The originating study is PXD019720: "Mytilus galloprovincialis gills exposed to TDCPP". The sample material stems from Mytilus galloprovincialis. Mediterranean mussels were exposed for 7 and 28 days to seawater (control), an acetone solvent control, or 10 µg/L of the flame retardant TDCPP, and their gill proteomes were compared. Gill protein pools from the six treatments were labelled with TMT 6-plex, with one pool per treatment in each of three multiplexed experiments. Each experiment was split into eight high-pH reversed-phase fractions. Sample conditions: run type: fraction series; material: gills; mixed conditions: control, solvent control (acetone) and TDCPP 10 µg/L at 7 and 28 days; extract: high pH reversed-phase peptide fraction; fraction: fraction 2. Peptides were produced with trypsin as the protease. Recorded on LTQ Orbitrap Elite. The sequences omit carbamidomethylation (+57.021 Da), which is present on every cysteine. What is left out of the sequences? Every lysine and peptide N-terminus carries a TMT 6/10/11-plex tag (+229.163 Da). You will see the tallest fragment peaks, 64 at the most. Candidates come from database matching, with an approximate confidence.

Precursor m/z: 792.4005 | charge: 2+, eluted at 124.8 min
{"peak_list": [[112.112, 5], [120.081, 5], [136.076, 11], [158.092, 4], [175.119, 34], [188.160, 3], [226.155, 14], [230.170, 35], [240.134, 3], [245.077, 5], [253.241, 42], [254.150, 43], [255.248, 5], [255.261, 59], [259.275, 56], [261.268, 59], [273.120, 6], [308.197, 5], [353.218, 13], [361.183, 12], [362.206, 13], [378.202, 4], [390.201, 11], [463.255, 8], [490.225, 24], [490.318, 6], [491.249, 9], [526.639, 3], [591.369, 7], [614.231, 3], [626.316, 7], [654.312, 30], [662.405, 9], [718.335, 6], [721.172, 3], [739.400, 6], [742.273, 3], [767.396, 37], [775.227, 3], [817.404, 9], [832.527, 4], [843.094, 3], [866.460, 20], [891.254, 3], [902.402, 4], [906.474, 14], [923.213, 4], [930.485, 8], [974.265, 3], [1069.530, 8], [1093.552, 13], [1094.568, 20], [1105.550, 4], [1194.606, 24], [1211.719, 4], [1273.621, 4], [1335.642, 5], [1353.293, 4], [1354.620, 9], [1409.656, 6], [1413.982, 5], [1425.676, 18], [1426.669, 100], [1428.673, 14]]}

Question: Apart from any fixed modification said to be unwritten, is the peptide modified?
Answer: None.

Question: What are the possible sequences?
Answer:
1. CTYLVLDEADR - 90%
2. CTYIVLDEADR - 10%

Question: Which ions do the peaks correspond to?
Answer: [(175.119, "y(1) +R"), (361.183, "y(3) +AD"), (490.225, "y(4) +E"), (718.335, "y(6) +LD"), (817.404, "y(7) +V"), (930.485, "y(8) +L"), (1093.552, "y(9) +Y"), (1194.606, "y(10) +T"), (390.201, "b(1) +C"), (491.249, "b(2) +T"), (654.312, "b(3) +Y"), (767.396, "b(4) +L"), (866.460, "b(5) +V"), (1094.568, "b(7) +LD"), (158.092, "y(1)-17"), (273.120, "y(2)-17"), (362.206, "a(1)"), (463.255, "a(2)"), (626.316, "a(3)"), (739.400, "a(4)"), (378.202, "internal TYL"), (136.076, "immonium Y"), (230.170, "whole tag")]